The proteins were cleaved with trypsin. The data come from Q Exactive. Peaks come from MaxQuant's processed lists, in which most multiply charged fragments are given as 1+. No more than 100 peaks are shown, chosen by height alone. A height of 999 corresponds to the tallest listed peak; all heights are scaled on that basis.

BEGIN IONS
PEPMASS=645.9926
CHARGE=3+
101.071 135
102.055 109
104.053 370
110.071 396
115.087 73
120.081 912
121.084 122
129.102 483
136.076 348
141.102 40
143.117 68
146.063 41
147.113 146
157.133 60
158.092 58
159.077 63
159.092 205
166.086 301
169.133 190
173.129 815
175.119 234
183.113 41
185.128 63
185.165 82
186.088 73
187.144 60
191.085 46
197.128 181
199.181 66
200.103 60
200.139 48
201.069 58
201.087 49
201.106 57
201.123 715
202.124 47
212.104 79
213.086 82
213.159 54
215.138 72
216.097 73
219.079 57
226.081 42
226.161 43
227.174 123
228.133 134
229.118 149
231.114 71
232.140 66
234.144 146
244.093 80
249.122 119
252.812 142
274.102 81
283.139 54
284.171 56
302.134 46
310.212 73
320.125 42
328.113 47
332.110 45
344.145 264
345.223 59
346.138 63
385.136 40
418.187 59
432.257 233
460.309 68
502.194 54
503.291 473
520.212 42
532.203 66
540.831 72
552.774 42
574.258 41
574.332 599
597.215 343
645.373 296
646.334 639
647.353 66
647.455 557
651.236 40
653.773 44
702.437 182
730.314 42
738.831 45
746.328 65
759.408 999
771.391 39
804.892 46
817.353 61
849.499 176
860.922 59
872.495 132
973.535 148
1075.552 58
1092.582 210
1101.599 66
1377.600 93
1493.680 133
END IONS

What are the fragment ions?
mz,ion
102.055,immonium E
104.053,immonium M
158.092,y1-NH3
175.119,y1
191.085,a2
200.103,int. AGA
201.069,b2-H2O
219.079,b2
232.140,y2
302.134,int. TEA
320.125,int. SMT
332.110,b3-H2O
345.223,y3
432.257,y4
503.291,y5
574.332,y6
651.236,b6
746.328,b7-H2O
759.408,y8
817.353,b8-H2O
872.495,y9
973.535,y10
1101.599,y12

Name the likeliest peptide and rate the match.
MSMTEALAGATINAAASLGR
Match probability: 99%

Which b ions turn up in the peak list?
b2 and b6.